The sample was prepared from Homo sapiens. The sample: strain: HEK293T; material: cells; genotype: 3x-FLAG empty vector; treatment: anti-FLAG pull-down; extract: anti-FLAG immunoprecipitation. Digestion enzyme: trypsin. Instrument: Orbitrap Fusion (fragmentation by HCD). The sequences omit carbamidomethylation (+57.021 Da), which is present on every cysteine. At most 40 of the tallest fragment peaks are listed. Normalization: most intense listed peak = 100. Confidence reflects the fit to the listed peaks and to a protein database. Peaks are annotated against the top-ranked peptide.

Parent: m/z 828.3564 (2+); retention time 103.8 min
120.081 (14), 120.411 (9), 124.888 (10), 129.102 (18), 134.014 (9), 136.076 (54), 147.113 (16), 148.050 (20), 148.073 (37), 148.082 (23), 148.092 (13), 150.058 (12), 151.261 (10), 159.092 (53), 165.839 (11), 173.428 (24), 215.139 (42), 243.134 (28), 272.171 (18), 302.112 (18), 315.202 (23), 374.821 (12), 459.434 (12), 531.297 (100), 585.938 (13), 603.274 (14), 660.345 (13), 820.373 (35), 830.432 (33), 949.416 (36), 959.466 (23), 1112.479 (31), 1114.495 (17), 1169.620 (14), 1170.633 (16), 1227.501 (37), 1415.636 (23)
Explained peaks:
mz,ion
129.102,y1-H2O
136.076,imm(Y)
147.113,y1
159.092,imm(W)
215.139,a2
243.134,b2
302.112,int WD
531.297,y5
660.345,y6
820.373,y7
949.416,y8
1112.479,y9
1227.501,y10
Interpretation: IEWDYECEPGMVK
Match confidence: 99%
Chemical formula: C73H106N16O24S2
Mass error: -1.5 ppm
Matched intensity: 54%
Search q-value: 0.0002
Source protein: Kinetochore protein Spc24 (SPC24, Q8NBT2)
Precursor neutral mass: 1654.698 Da
Residues the ladder does not order: I1-E2, P9-V12